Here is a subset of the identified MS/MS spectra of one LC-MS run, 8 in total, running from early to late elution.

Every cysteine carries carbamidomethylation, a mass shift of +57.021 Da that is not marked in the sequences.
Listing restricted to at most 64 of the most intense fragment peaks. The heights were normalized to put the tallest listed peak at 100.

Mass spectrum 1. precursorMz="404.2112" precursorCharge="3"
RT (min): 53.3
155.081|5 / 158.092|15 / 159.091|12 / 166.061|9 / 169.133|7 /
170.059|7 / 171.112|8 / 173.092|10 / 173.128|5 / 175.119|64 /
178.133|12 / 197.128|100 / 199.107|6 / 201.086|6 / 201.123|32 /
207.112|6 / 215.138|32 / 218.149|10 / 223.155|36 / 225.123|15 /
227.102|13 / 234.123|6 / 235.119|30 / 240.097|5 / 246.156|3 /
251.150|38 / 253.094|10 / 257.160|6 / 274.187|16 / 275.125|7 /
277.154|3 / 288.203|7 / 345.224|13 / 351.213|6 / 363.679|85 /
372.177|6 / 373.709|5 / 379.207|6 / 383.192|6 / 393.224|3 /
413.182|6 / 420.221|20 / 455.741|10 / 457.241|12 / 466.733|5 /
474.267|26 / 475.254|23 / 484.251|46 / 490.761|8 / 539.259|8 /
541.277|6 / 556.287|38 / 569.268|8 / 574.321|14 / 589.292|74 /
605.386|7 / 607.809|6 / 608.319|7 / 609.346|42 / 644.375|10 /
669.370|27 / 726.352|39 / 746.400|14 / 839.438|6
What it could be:
1. EIGALHDEAVR isolated at M+1 (confidence 99%)
Peak assignments:
155.081|5 "n/a" / 158.092|15 "y1-NH3" / 159.091|12 "n/a" / 166.061|9 "n/a" / 169.133|7 "n/a" /
170.059|7 "n/a" / 171.112|8 "int(IG)" / 173.092|10 "int(EA-CO)" / 173.128|5 "n/a" / 175.119|64 "y1" /
178.133|12 "n/a" / 197.128|100 "n/a" / 199.107|6 "n/a" / 201.086|6 "int(EA)" / 201.123|32 "n/a" /
207.112|6 "n/a" / 215.138|32 "a2" / 218.149|10 "n/a" / 223.155|36 "int(LH-CO)" / 225.123|15 "b2-H2O" /
227.102|13 "n/a" / 234.123|6 "n/a" / 235.119|30 "n/a" / 240.097|5 "n/a" / 246.156|3 "n/a" /
251.150|38 "int(LH)" / 253.094|10 "int(HD)" / 257.160|6 "y2-NH3" / 274.187|16 "y2" / 275.125|7 "n/a" /
277.154|3 "n/a" / 288.203|7 "n/a" / 345.224|13 "y3" / 351.213|6 "n/a" / 363.679|85 "y6^2" /
372.177|6 "n/a" / 373.709|5 "n/a" / 379.207|6 "int(GALH)" / 383.192|6 "n/a" / 393.224|3 "n/a" /
413.182|6 "n/a" / 420.221|20 "y7^2" / 455.741|10 "y8^2" / 457.241|12 "y4-NH3" / 466.733|5 "n/a" /
474.267|26 "y4" / 475.254|23 "n/a" / 484.251|46 "y9^2" / 490.761|8 "n/a" / 539.259|8 "n/a" /
541.277|6 "n/a" / 556.287|38 "n/a" / 569.268|8 "n/a" / 574.321|14 "n/a" / 589.292|74 "y5" /
605.386|7 "n/a" / 607.809|6 "n/a" / 608.319|7 "n/a" / 609.346|42 "n/a" / 644.375|10 "n/a" /
669.370|27 "n/a" / 726.352|39 "y6" / 746.400|14 "n/a" / 839.438|6 "y7"

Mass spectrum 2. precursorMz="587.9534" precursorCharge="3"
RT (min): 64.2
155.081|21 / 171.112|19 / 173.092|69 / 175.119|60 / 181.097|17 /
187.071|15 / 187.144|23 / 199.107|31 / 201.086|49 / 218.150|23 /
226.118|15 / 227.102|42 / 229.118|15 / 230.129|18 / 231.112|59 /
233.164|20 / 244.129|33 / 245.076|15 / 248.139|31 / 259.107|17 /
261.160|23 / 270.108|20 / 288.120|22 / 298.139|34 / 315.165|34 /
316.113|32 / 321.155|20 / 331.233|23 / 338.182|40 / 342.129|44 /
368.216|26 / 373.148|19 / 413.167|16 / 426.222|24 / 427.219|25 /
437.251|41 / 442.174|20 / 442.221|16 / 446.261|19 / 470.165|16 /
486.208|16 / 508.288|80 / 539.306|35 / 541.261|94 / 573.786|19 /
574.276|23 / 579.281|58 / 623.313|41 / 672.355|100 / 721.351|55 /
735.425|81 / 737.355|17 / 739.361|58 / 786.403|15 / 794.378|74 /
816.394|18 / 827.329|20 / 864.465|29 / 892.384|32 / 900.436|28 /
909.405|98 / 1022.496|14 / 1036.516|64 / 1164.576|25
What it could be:
1. KDPEAPTIDGNDAVYR isolated at M+1 (confidence 99%)
Peak assignments:
155.081|21 "n/a" / 171.112|19 "n/a" / 173.092|69 "n/a" / 175.119|60 "y1" / 181.097|17 "n/a" /
187.071|15 "n/a" / 187.144|23 "n/a" / 199.107|31 "n/a" / 201.086|49 "n/a" / 218.150|23 "n/a" /
226.118|15 "b2-H2O" / 227.102|42 "b2-NH3" / 229.118|15 "n/a" / 230.129|18 "n/a" / 231.112|59 "n/a" /
233.164|20 "n/a" / 244.129|33 "b2" / 245.076|15 "n/a" / 248.139|31 "n/a" / 259.107|17 "n/a" /
261.160|23 "n/a" / 270.108|20 "n/a" / 288.120|22 "n/a" / 298.139|34 "int(PEA)" / 315.165|34 "n/a" /
316.113|32 "n/a" / 321.155|20 "y2-NH3" / 331.233|23 "n/a" / 338.182|40 "y2" / 342.129|44 "int(DPE)" /
368.216|26 "n/a" / 373.148|19 "n/a" / 413.167|16 "int(DPEA)" / 426.222|24 "n/a" / 427.219|25 "int(PTID)" /
437.251|41 "y3" / 442.174|20 "n/a" / 442.221|16 "n/a" / 446.261|19 "n/a" / 470.165|16 "n/a" /
486.208|16 "n/a" / 508.288|80 "y4" / 539.306|35 "n/a" / 541.261|94 "b5" / 573.786|19 "n/a" /
574.276|23 "n/a" / 579.281|58 "n/a" / 623.313|41 "y5" / 672.355|100 "n/a" / 721.351|55 "b7-H2O" /
735.425|81 "n/a" / 737.355|17 "y6" / 739.361|58 "b7" / 786.403|15 "n/a" / 794.378|74 "y7" /
816.394|18 "n/a" / 827.329|20 "n/a" / 864.465|29 "n/a" / 892.384|32 "y8-NH3" / 900.436|28 "n/a" /
909.405|98 "y8" / 1022.496|14 "y9" / 1036.516|64 "n/a" / 1164.576|25 "n/a"

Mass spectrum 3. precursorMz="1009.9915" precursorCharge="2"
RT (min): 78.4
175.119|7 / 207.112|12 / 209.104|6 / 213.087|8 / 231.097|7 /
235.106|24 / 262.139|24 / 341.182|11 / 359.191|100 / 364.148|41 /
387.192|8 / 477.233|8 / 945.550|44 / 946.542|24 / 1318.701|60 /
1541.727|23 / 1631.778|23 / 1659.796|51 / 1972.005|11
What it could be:
1. YAEIFEANRPMLSHPDK isolated at M+1 (confidence 90%)
Peak assignments:
175.119|7 "n/a" / 207.112|12 "a2" / 209.104|6 "n/a" / 213.087|8 "int(PD)" / 231.097|7 "n/a" /
235.106|24 "b2" / 262.139|24 "y2" / 341.182|11 "y3-H2O" / 359.191|100 "y3" / 364.148|41 "b3" /
387.192|8 "n/a" / 477.233|8 "b4" / 945.550|44 "n/a" / 946.542|24 "n/a" / 1318.701|60 "n/a" /
1541.727|23 "y13" / 1631.778|23 "n/a" / 1659.796|51 "b14" / 1972.005|11 "n/a"

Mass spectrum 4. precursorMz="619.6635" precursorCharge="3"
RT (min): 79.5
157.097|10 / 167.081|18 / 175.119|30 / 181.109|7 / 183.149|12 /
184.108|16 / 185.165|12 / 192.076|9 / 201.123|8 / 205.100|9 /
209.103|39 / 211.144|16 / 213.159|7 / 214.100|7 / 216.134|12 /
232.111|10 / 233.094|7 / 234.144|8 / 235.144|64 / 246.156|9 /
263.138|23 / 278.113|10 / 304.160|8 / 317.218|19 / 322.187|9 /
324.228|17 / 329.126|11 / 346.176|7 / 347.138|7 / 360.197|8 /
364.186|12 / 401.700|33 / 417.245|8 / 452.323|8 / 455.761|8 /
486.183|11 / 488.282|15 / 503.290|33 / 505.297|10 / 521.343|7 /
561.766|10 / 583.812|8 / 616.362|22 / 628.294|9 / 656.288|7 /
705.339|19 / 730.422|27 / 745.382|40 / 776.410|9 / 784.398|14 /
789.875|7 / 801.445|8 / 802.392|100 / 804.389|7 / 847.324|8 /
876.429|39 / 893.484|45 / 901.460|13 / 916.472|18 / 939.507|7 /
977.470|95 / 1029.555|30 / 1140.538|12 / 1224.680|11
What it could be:
1. QMSASKPLLVPSDAN[Deamidated]GLK (confidence 85%)
Peak assignments:
157.097|10 "n/a" / 167.081|18 "n/a" / 175.119|30 "n/a" / 181.109|7 "n/a" / 183.149|12 "n/a" /
184.108|16 "n/a" / 185.165|12 "n/a" / 192.076|9 "n/a" / 201.123|8 "n/a" / 205.100|9 "n/a" /
209.103|39 "n/a" / 211.144|16 "n/a" / 213.159|7 "n/a" / 214.100|7 "n/a" / 216.134|12 "n/a" /
232.111|10 "a2" / 233.094|7 "n/a" / 234.144|8 "n/a" / 235.144|64 "n/a" / 246.156|9 "n/a" /
263.138|23 "n/a" / 278.113|10 "n/a" / 304.160|8 "n/a" / 317.218|19 "y3" / 322.187|9 "n/a" /
324.228|17 "int(PLL)" / 329.126|11 "b3-H2O" / 346.176|7 "n/a" / 347.138|7 "b3" / 360.197|8 "n/a" /
364.186|12 "n/a" / 401.700|33 "y8^2" / 417.245|8 "n/a" / 452.323|8 "int(KPLL)" / 455.761|8 "n/a" /
486.183|11 "int(PSDAN[Deamidated])" / 488.282|15 "n/a" / 503.290|33 "n/a" / 505.297|10 "n/a" / 521.343|7 "n/a" /
561.766|10 "n/a" / 583.812|8 "n/a" / 616.362|22 "n/a" / 628.294|9 "n/a" / 656.288|7 "n/a" /
705.339|19 "y7" / 730.422|27 "n/a" / 745.382|40 "n/a" / 776.410|9 "n/a" / 784.398|14 "n/a" /
789.875|7 "n/a" / 801.445|8 "n/a" / 802.392|100 "y8" / 804.389|7 "n/a" / 847.324|8 "n/a" /
876.429|39 "n/a" / 893.484|45 "n/a" / 901.460|13 "y9" / 916.472|18 "n/a" / 939.507|7 "n/a" /
977.470|95 "n/a" / 1029.555|30 "n/a" / 1140.538|12 "n/a" / 1224.680|11 "y12"

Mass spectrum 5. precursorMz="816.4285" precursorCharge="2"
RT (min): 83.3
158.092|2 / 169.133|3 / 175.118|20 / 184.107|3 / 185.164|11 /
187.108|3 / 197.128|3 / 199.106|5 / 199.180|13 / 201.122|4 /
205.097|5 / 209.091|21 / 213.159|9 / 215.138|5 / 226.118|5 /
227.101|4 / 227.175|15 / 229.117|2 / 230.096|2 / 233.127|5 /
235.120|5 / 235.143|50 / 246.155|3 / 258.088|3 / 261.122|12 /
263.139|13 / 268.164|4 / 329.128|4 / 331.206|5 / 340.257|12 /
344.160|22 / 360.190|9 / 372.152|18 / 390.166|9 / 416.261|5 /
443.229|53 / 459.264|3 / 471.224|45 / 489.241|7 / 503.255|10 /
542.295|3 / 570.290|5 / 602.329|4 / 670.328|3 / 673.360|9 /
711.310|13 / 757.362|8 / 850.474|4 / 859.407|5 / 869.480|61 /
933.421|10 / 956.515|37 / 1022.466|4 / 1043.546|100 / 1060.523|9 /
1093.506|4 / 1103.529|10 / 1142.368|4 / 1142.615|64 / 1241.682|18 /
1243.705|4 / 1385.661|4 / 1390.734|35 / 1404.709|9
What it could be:
1. EPYVVSSPVAGELQR isolated at M+1 (confidence 99%)
Peak assignments:
158.092|2 "y1-NH3" / 169.133|3 "int(PV-CO)" / 175.118|20 "y1" / 184.107|3 "n/a" / 185.164|11 "n/a" /
187.108|3 "int(VS)" / 197.128|3 "int(PV)" / 199.106|5 "a2" / 199.180|13 "n/a" / 201.122|4 "n/a" /
205.097|5 "n/a" / 209.091|21 "b2-H2O" / 213.159|9 "n/a" / 215.138|5 "n/a" / 226.118|5 "n/a" /
227.101|4 "b2" / 227.175|15 "n/a" / 229.117|2 "n/a" / 230.096|2 "n/a" / 233.127|5 "int(PY-CO)" /
235.120|5 "n/a" / 235.143|50 "int(YV-CO)" / 246.155|3 "n/a" / 258.088|3 "n/a" / 261.122|12 "int(PY)" /
263.139|13 "int(YV)" / 268.164|4 "int(PVA)" / 329.128|4 "n/a" / 331.206|5 "n/a" / 340.257|12 "n/a" /
344.160|22 "n/a" / 360.190|9 "int(PYV)" / 372.152|18 "b3-H2O" / 390.166|9 "b3" / 416.261|5 "y3" /
443.229|53 "n/a" / 459.264|3 "n/a" / 471.224|45 "b4-H2O" / 489.241|7 "b4" / 503.255|10 "n/a" /
542.295|3 "n/a" / 570.290|5 "b5-H2O" / 602.329|4 "y5" / 670.328|3 "n/a" / 673.360|9 "y6" /
711.310|13 "n/a" / 757.362|8 "n/a" / 850.474|4 "n/a" / 859.407|5 "b8" / 869.480|61 "y8" /
933.421|10 "n/a" / 956.515|37 "y9" / 1022.466|4 "n/a" / 1043.546|100 "y10" / 1060.523|9 "n/a" /
1093.506|4 "n/a" / 1103.529|10 "n/a" / 1142.368|4 "n/a" / 1142.615|64 "y11" / 1241.682|18 "y12" /
1243.705|4 "n/a" / 1385.661|4 "n/a" / 1390.734|35 "n/a" / 1404.709|9 "n/a"

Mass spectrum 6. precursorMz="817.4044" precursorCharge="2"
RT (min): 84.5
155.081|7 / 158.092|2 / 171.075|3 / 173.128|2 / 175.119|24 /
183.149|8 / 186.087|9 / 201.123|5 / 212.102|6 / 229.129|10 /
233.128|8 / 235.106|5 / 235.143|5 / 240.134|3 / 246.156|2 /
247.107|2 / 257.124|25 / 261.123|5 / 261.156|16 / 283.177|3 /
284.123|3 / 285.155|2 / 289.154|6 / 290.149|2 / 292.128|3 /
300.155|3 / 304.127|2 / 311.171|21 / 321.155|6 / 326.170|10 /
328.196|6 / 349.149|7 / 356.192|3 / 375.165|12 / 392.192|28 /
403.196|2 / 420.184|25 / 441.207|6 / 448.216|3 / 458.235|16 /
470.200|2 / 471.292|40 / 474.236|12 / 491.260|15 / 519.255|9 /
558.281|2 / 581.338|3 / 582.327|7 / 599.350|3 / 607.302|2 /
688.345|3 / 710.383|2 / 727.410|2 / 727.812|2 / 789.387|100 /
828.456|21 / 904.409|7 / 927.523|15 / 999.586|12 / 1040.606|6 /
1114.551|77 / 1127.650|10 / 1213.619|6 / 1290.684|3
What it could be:
1. AGGAYVPLDPAYPADR isolated at M+1 (confidence 99%)
Peak assignments:
155.081|7 "n/a" / 158.092|2 "a3" / 171.075|3 "n/a" / 173.128|2 "n/a" / 175.119|24 "y1" /
183.149|8 "n/a" / 186.087|9 "b3" / 201.123|5 "n/a" / 212.102|6 "n/a" / 229.129|10 "a4" /
233.128|8 "int(YP-CO)" / 235.106|5 "int(AY)" / 235.143|5 "n/a" / 240.134|3 "n/a" / 246.156|2 "n/a" /
247.107|2 "n/a" / 257.124|25 "b4" / 261.123|5 "int(YP)" / 261.156|16 "n/a" / 283.177|3 "n/a" /
284.123|3 "int(DPA)" / 285.155|2 "n/a" / 289.154|6 "n/a" / 290.149|2 "y2" / 292.128|3 "int(GAY)" /
300.155|3 "n/a" / 304.127|2 "n/a" / 311.171|21 "n/a" / 321.155|6 "n/a" / 326.170|10 "int(PLD)" /
328.196|6 "n/a" / 349.149|7 "int(GGAY)" / 356.192|3 "n/a" / 375.165|12 "n/a" / 392.192|28 "a5" /
403.196|2 "int(AYPA)" / 420.184|25 "b5" / 441.207|6 "y4-NH3" / 448.216|3 "n/a" / 458.235|16 "y4" /
470.200|2 "n/a" / 471.292|40 "n/a" / 474.236|12 "n/a" / 491.260|15 "a6" / 519.255|9 "b6" /
558.281|2 "n/a" / 581.338|3 "n/a" / 582.327|7 "n/a" / 599.350|3 "n/a" / 607.302|2 "n/a" /
688.345|3 "n/a" / 710.383|2 "n/a" / 727.410|2 "n/a" / 727.812|2 "n/a" / 789.387|100 "y7" /
828.456|21 "n/a" / 904.409|7 "y8" / 927.523|15 "n/a" / 999.586|12 "n/a" / 1040.606|6 "n/a" /
1114.551|77 "y10" / 1127.650|10 "n/a" / 1213.619|6 "y11" / 1290.684|3 "n/a"

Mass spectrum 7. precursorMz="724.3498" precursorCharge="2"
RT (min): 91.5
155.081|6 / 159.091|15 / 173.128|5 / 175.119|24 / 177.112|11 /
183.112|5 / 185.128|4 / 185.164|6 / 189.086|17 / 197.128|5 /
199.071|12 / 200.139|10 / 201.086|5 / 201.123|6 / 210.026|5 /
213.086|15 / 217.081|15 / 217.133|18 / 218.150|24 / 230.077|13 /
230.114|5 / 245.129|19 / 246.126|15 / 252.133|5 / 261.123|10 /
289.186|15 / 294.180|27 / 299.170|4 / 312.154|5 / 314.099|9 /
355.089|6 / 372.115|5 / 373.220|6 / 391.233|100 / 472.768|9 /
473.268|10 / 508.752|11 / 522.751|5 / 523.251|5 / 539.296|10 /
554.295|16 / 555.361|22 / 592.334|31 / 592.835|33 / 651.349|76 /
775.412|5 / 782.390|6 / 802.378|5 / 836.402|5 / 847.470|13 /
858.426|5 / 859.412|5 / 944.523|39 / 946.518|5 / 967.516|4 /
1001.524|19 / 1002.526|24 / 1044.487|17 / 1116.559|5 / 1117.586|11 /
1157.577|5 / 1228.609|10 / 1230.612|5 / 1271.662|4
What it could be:
1. DTNDGPPVPYPFK isolated at M+1 (confidence 99%)
Peak assignments:
155.081|6 "n/a" / 159.091|15 "n/a" / 173.128|5 "n/a" / 175.119|24 "n/a" / 177.112|11 "n/a" /
183.112|5 "n/a" / 185.128|4 "n/a" / 185.164|6 "n/a" / 189.086|17 "a2" / 197.128|5 "n/a" /
199.071|12 "b2-H2O" / 200.139|10 "n/a" / 201.086|5 "n/a" / 201.123|6 "n/a" / 210.026|5 "n/a" /
213.086|15 "n/a" / 217.081|15 "b2" / 217.133|18 "n/a" / 218.150|24 "n/a" / 230.077|13 "n/a" /
230.114|5 "n/a" / 245.129|19 "n/a" / 246.126|15 "n/a" / 252.133|5 "int(GPP)" / 261.123|10 "n/a" /
289.186|15 "n/a" / 294.180|27 "y2" / 299.170|4 "n/a" / 312.154|5 "n/a" / 314.099|9 "b3-NH3" /
355.089|6 "n/a" / 372.115|5 "n/a" / 373.220|6 "y3-H2O" / 391.233|100 "y3" / 472.768|9 "y8^2" /
473.268|10 "y8^2 isotope" / 508.752|11 "n/a" / 522.751|5 "n/a" / 523.251|5 "n/a" / 539.296|10 "n/a" /
554.295|16 "y4" / 555.361|22 "n/a" / 592.334|31 "n/a" / 592.835|33 "n/a" / 651.349|76 "y5" /
775.412|5 "n/a" / 782.390|6 "n/a" / 802.378|5 "n/a" / 836.402|5 "n/a" / 847.470|13 "y7" /
858.426|5 "n/a" / 859.412|5 "n/a" / 944.523|39 "y8" / 946.518|5 "n/a" / 967.516|4 "n/a" /
1001.524|19 "n/a" / 1002.526|24 "n/a" / 1044.487|17 "n/a" / 1116.559|5 "y10" / 1117.586|11 "n/a" /
1157.577|5 "n/a" / 1228.609|10 "n/a" / 1230.612|5 "y11" / 1271.662|4 "n/a"

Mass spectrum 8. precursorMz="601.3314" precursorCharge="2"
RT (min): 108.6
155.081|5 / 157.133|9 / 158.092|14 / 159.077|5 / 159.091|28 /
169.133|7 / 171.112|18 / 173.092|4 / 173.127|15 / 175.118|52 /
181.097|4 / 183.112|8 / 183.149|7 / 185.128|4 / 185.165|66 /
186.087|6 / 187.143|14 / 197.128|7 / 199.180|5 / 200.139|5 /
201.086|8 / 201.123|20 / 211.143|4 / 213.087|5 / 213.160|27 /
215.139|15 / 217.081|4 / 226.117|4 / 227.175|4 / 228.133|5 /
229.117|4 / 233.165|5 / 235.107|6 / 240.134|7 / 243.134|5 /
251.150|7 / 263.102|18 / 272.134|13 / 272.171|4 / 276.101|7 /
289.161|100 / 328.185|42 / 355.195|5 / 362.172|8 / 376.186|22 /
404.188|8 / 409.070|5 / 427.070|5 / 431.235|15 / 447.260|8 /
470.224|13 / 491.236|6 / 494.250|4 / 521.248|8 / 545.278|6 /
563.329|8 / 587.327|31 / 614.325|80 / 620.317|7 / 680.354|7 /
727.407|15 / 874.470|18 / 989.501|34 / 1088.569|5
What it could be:
1. LVDFLPLN[Deamidated]NR (confidence 98%)
Peak assignments:
155.081|5 "n/a" / 157.133|9 "n/a" / 158.092|14 "y1-NH3" / 159.077|5 "n/a" / 159.091|28 "n/a" /
169.133|7 "n/a" / 171.112|18 "n/a" / 173.092|4 "n/a" / 173.127|15 "n/a" / 175.118|52 "y1" /
181.097|4 "n/a" / 183.112|8 "n/a" / 183.149|7 "int(LP-CO)" / 185.128|4 "n/a" / 185.165|66 "a2" /
186.087|6 "n/a" / 187.143|14 "n/a" / 197.128|7 "n/a" / 199.180|5 "n/a" / 200.139|5 "n/a" /
201.086|8 "n/a" / 201.123|20 "int(LN[Deamidated]-CO)" / 211.143|4 "int(LP)" / 213.087|5 "n/a" / 213.160|27 "b2" /
215.139|15 "n/a" / 217.081|4 "n/a" / 226.117|4 "n/a" / 227.175|4 "n/a" / 228.133|5 "n/a" /
229.117|4 "int(LN[Deamidated])" / 233.165|5 "n/a" / 235.107|6 "int(DF-CO)" / 240.134|7 "n/a" / 243.134|5 "n/a" /
251.150|7 "n/a" / 263.102|18 "int(DF)" / 272.134|13 "y2-NH3" / 272.171|4 "n/a" / 276.101|7 "n/a" /
289.161|100 "y2" / 328.185|42 "b3" / 355.195|5 "n/a" / 362.172|8 "int(VDF)" / 376.186|22 "int(DFL)" /
404.188|8 "y3" / 409.070|5 "n/a" / 427.070|5 "n/a" / 431.235|15 "n/a" / 447.260|8 "n/a" /
470.224|13 "n/a" / 491.236|6 "n/a" / 494.250|4 "n/a" / 521.248|8 "n/a" / 545.278|6 "n/a" /
563.329|8 "n/a" / 587.327|31 "n/a" / 614.325|80 "y5" / 620.317|7 "n/a" / 680.354|7 "n/a" /
727.407|15 "y6" / 874.470|18 "y7" / 989.501|34 "y8" / 1088.569|5 "y9"

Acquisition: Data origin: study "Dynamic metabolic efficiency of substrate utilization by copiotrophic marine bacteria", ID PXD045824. The study's record names Alteromonas macleodii and Ruegeria pomeroyi DSS-3. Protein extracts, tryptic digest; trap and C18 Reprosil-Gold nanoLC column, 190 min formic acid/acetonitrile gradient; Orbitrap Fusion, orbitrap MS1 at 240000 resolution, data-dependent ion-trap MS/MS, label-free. The sample: strain: DSS-3; material: cells; medium: acetate. Digestion of the proteins employed trypsin. Data were collected on Orbitrap Fusion.